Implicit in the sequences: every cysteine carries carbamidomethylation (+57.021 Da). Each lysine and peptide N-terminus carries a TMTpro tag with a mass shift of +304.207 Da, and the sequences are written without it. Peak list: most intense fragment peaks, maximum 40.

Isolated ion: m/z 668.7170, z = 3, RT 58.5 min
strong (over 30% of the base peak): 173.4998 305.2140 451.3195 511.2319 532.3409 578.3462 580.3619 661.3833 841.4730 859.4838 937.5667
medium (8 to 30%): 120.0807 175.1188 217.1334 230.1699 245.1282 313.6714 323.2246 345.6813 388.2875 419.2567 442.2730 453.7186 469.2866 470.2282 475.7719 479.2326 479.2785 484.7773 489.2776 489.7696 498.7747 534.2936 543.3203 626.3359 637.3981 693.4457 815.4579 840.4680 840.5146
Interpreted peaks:
120.08	immonium F
217.13	PF-CO internal
245.13	PF internal
305.21	tag ion
419.26	b1
451.32	y1
469.29	y5++
489.77	b6-H2O++
498.77	b6++
532.34	b2
534.29	b7++
580.36	y2
661.38	b3
693.45	y3
840.51	y4
841.47	b5-H2O
859.48	b5
937.57	y5
Proposed peptide: NIEPTHAPFIEK
Probability correct: 0.99
PTMs: only the fixed ones
Elemental formula: C80[13C]14H148N18[15N]4O25
Calculated monoisotopic mass: 2003.1337 Da
Precursor mass error: -2.3 ppm
Backbone bonds with an ion: 10 of 11
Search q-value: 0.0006
Source protein: Microtubule-actin cross-linking factor 1 (Macf1, D3ZHV2)
Residues: 4990-5001
Order taken from the database: P4-T5

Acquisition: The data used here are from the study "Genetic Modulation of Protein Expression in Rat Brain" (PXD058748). Taxon: Rattus norvegicus. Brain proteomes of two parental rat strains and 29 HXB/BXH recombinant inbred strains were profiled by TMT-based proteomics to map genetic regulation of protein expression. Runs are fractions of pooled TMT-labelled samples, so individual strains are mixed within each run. The sample: material: whole brain. The proteins underwent trypsin digestion. Fragmentation: HCD; instrument: Orbitrap Fusion.